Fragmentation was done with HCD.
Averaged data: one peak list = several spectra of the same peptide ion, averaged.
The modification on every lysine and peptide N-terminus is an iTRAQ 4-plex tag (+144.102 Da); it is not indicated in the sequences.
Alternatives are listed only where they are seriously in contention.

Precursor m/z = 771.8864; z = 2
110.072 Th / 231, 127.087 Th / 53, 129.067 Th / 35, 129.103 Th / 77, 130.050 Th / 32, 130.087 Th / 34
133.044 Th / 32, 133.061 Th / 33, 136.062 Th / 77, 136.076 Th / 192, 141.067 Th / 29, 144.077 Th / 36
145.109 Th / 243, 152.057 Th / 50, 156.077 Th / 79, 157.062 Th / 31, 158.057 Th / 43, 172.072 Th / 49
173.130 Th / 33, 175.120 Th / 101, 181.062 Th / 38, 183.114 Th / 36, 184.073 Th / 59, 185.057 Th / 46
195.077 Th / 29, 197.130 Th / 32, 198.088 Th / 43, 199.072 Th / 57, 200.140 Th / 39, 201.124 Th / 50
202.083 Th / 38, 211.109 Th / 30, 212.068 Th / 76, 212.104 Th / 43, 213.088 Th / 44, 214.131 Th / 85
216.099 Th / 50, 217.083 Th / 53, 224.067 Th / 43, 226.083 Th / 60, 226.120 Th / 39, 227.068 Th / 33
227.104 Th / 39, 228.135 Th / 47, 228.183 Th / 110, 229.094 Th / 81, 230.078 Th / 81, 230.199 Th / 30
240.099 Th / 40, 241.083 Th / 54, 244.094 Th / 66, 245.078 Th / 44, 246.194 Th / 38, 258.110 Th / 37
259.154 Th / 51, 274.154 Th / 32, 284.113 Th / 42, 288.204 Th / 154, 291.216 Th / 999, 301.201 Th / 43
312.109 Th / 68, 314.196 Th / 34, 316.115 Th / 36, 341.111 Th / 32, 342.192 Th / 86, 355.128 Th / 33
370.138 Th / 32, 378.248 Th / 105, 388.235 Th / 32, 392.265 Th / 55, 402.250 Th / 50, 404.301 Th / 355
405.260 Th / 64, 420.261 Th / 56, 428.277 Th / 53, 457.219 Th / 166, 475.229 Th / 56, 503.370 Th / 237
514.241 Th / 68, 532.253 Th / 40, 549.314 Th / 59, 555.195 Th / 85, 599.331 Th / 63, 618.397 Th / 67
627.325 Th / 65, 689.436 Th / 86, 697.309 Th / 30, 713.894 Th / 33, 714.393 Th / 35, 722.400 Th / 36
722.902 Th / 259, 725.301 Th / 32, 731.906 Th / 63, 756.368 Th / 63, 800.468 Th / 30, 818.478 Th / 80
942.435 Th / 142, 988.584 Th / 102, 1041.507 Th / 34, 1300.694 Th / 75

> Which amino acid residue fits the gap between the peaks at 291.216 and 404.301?
The difference is 113.085, which corresponds to leucine or isoleucine (L/I), residue mass 113.084.

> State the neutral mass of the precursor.
The m/z less the proton mass (1.00728), all multiplied by 2, is 1541.758 Da.

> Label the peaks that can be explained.
291.216: y1 +K, 404.301: y2 +I, 503.370: y3 +V, 618.397: y4 +D, 689.436: y5 +A, 818.478: y6 +E, 988.584: y8 +GI, 312.109: b1 +S[+79.9663], 555.195: b3 +QD, 725.301: b5 +GI, 800.468: y6-H2O, 342.192: b2-H3PO4, 457.219: b3-H3PO4, 514.241: b4-H3PO4, 627.325: b5-H3PO4, 756.368: b6-H3PO4, 942.435: b8-H3PO4, 1041.507: b9-H3PO4, 284.113: a1, 697.309: a5, 722.902: precursor-H3PO4²⁺, 216.099: int(QD-CO), 244.094: int(QD), 316.115: int(EAD), 145.109: intact tag

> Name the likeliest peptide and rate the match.
S[+79.9663]QDGIEADVIK
Probability: 0.99

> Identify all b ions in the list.
b1, b3 and b5.

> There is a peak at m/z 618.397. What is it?
m/z 618.397 represents y4, namely the last 4 residues (DVIK), charge 1+.

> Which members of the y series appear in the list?
y1, y2, y3, y4, y5, y6 and y8.